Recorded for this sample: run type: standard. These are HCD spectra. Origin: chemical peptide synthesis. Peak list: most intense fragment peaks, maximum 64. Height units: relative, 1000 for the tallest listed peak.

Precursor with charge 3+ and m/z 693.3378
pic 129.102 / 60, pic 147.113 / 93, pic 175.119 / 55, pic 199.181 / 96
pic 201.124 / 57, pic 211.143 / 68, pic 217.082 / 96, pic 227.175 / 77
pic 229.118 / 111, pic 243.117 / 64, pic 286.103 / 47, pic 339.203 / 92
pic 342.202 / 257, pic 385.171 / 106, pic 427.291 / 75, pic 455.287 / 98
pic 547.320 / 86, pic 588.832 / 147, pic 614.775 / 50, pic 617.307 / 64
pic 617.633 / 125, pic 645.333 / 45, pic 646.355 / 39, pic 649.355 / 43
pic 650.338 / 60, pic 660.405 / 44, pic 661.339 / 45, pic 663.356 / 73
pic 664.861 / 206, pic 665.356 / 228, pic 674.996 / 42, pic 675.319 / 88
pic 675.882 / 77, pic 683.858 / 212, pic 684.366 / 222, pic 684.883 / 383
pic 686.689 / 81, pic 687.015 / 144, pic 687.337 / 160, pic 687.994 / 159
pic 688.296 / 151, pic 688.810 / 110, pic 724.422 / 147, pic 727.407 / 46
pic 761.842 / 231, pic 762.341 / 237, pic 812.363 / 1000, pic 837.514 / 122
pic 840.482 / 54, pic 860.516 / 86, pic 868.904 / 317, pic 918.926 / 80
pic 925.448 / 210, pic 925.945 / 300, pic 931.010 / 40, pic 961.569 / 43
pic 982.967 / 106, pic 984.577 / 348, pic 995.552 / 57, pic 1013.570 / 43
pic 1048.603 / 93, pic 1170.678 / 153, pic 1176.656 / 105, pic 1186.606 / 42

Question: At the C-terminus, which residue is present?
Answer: R = arginine.

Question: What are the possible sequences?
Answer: LDLITFFDEYHSGHIDR
How sure: 99%

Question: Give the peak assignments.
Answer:
175.119 → y1 +R
614.775 → y10^2+
761.842 → y12^2+ +FF
812.363 → y13^2+ +T
868.904 → y14^2+ +I
925.448 → y15^2+ +L
982.967 → y16^2+ +D
229.118 → b2 +LD
342.202 → b3 +L
455.287 → b4 +I
201.124 → a2
427.291 → a4
687.337 → prec-H2O^3+
762.341 → y12^2+ M+1
925.945 → y15^2+ M+1

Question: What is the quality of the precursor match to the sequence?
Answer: The error is +0.5 ppm relative to the theoretical m/z of 693.3374.

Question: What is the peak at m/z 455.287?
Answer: m/z 455.287 is identified as b4, representing the first 4 residues (LDLI), charge 1+.

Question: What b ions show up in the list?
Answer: b2, b3 and b4.